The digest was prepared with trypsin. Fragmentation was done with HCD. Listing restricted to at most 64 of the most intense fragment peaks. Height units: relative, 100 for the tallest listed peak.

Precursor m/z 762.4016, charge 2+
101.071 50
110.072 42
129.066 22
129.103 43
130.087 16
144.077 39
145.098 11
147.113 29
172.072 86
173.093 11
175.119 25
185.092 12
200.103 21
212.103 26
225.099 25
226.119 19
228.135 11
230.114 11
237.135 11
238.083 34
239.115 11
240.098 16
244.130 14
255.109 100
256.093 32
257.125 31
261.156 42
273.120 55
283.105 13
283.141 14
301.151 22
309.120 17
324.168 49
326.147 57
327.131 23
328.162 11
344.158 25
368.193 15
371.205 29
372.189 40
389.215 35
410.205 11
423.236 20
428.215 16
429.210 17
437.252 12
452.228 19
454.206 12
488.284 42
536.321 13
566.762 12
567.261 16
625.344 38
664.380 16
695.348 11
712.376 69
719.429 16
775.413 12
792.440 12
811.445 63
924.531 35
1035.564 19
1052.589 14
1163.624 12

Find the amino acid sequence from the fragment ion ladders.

The neutral mass calculated from the precursor m/z 762.4016 and charge 2+ is 1522.789 Da.

y series, read from the C-terminus, beginning at water plus a proton (19.018):
y1 147.113: +128.095 = K
y2 261.156: +114.043 = N
y3 389.215: +128.059 = Q
y4 488.284: +99.069 = V
y5 625.344: +137.060 = H
y6 712.376: +87.032 = S
y7 811.445: +99.069 = V
y8 924.531: +113.086 = L/I
y9 1052.589: +128.058 = Q
The last y ion falls 471.21 short of MH+, which corresponds to a gap of unknown composition

Take a proton (1.007) as the start and read the b series from the N-terminus:
b? 172.072: +171.065 = a gap consistent with G + N
b? 273.120: +101.048 = T
b? 344.158: +71.038 = A

Between the cleavages of b 344.158 and y 1052.589, by the precursor mass: 128.06 = Q

Result: [gap 171.065]TAQQLVSHVQNK, incomplete where a mass is shown. L = Leu or Ile.

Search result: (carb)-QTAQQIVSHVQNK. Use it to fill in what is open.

(carb)-Q accounts for the 171.065 gap (calc. 171.064).
The peptide's calculated mass is 1522.785 Da.

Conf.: 99%
Fragment annotation: 255.11: b(2)-H2O, 172.07: b(1), 712.38: y(6), 811.45: y(7), 326.15: b(3)-H2O, 273.12: b(2), 101.07: immonium Q, 324.17: int VSH, 129.10: y(1)-H2O, 261.16: y(2), 110.07: immonium H, 488.28: y(4), 372.19: y(3)-NH3, 144.08: a(1), 625.34: y(5), 924.53: y(8), 389.22: y(3), 256.09: b(2)-NH3, 257.13: int QQ, 147.11: y(1), 371.21: y(3)-H2O, 225.10: int SH, 344.16: b(3), 327.13: b(3)-NH3, 301.15: int TAQ, 200.10: int AQ, 423.24: int VSHV, 452.23: int SHVQ, 1035.56: y(9)-NH3, 429.21: int TAQQ, 130.09: y(1)-NH3, 1052.59: y(9), 244.13: y(2)-NH3, 283.14: int TAQ-H2O, 454.21: b(4)-H2O, 1163.62: y(10)-NH3, 437.25: int IVSH, 145.10: int TA-CO, 328.16: int AQQ, 173.09: int TA, 228.14: int VQ, 237.14: int HV, 695.35: b(6)-H2O